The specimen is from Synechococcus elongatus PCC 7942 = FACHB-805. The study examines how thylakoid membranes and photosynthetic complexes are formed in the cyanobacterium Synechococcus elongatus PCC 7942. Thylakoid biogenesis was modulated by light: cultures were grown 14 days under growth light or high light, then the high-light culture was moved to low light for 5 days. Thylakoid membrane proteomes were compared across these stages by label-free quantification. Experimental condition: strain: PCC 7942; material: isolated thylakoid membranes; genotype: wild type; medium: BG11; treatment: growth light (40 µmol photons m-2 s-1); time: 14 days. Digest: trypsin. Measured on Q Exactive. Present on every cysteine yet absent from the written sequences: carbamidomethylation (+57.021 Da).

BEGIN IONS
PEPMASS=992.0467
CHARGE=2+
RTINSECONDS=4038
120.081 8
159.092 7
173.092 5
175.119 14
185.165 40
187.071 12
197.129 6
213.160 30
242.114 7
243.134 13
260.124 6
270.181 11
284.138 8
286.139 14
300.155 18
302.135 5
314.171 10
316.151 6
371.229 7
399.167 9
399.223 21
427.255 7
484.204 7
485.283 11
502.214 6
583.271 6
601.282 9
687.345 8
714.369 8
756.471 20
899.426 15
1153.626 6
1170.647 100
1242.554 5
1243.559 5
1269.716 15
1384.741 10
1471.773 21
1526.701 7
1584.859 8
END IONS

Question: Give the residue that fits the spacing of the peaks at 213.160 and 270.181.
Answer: Gap 57.021: glycine (G), residue mass 57.021.

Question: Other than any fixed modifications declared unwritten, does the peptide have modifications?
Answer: No, there is none to report.

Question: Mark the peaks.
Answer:
mz,ion
175.119,y1
756.471,y6
1170.647,y10
1269.716,y11
1384.741,y12
1471.773,y13
1584.859,y14
213.160,b2
270.181,b3
399.223,b4
714.369,b7
1153.626,y10-NH3
185.165,a2
371.229,a4
187.071,internal-GE
197.129,internal-VP
243.134,internal-EL
286.139,internal-VGE
300.155,internal-GEL
302.135,internal-SDV
316.151,internal-LSD

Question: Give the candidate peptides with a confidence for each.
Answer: IVGELSDVPTTDLLQNLR
Match probability: 0.99

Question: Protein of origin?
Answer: Tfp pilus assembly protein PilN-like (Synpcc7942_2452, Q31KD7), residues 199 to 216 (not unique: other genes encoding it, 1).

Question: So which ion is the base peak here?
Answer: The signal at m/z 1170.647 is annotated y10: the last 10 residues (PTTDLLQNLR), charge 1+.

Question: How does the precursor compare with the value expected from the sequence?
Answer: The theoretical value, m/z 992.0415, yields a relative error of +5.3 ppm.

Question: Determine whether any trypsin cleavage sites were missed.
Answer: Missed sites: 0.